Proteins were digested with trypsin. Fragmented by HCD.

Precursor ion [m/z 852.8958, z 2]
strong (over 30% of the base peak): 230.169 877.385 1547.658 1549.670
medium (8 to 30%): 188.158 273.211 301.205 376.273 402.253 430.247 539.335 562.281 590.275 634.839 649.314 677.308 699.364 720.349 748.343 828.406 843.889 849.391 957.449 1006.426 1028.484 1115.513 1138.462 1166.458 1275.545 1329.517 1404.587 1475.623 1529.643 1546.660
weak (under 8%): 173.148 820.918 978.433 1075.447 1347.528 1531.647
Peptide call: [+229.1629]-AEC[+57.0215]SAEEC[+57.0215]YK[+229.1629] (confident)
Matched intensity: 76%
Measured neutral mass: 1703.777 Da
Annotated peaks: 376.273 (y1 +K[+229.1629]); 539.335 (y2 +Y); 699.364 (y3 +C[+57.0215]); 828.406 (y4 +E); 957.449 (y5 +E); 1028.484 (y6 +A); 1115.513 (y7 +S); 1275.545 (y8 +C[+57.0215]); 1404.587 (y9 +E); 301.205 (b1 +[+229.1629]-A); 430.247 (b2 +E); 590.275 (b3 +C[+57.0215]); 677.308 (b4 +S); 748.343 (b5 +A); 877.385 (b6 +E); 1006.426 (b7 +E); 1166.458 (b8 +C[+57.0215]); 1329.517 (b9 +Y); 273.211 (a1); 402.253 (a2); 562.281 (a3); 649.314 (a4); 720.349 (a5); 849.391 (a6); 978.433 (a7); 1138.462 (a8); 843.889 (prec-H2O^2); 230.169 (tag ion)